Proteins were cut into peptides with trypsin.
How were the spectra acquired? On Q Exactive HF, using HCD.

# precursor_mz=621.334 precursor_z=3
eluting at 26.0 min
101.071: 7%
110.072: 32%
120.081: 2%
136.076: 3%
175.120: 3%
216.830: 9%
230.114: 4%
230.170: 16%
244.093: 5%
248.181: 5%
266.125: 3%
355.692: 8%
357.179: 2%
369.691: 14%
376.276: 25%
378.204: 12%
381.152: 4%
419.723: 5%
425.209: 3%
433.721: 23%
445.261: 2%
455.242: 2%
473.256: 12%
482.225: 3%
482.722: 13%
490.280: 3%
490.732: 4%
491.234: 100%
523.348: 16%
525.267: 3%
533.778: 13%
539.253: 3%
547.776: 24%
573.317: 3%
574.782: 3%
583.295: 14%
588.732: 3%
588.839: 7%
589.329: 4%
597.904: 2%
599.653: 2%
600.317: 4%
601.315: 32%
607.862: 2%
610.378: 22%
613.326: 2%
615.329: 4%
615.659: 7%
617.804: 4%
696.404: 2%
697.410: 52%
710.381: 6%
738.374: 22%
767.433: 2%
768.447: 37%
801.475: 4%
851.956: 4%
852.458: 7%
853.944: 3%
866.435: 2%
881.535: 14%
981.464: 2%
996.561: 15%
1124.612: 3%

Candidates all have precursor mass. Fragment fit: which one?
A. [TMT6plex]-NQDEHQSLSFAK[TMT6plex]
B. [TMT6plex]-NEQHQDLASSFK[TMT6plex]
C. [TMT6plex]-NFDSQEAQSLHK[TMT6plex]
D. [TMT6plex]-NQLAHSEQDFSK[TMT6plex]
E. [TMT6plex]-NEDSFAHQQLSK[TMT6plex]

B

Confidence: very high, 99%
Fragment annotation: y1 +K[TMT6plex] at 376.276, y2 +F at 523.348, y3 +S at 610.378, y4 +S at 697.410, y5 +A at 768.447, y6 +L at 881.535, y7 +D at 996.561, y8 +Q at 1124.612, b2 +[TMT6plex]-NE at 473.256, b3 +Q at 601.315, b4 +H at 738.374, b4²⁺ at 369.691, b5 +Q at 866.435, b5²⁺ at 433.721, b6 +D at 981.464, b6²⁺ at 491.234, b7²⁺ +L at 547.776, b8²⁺ +A at 583.295, b2-H2O at 455.242, b5-NH3²⁺ at 425.209, b6-H2O²⁺ at 482.225, b6-NH3²⁺ at 482.722, b8-NH3²⁺ at 574.782, b9-H2O²⁺ at 617.804, a2 at 445.261, a3 at 573.317, a4 at 710.381, precursor-H2O³⁺ at 615.329, precursor-NH3³⁺ at 615.659, internal QD at 244.093, internal QH at 266.125, internal QDL at 357.179, internal HQD at 381.152, Imm-Q at 101.071, Imm-H at 110.072, Imm-F at 120.081, whole tag at 230.170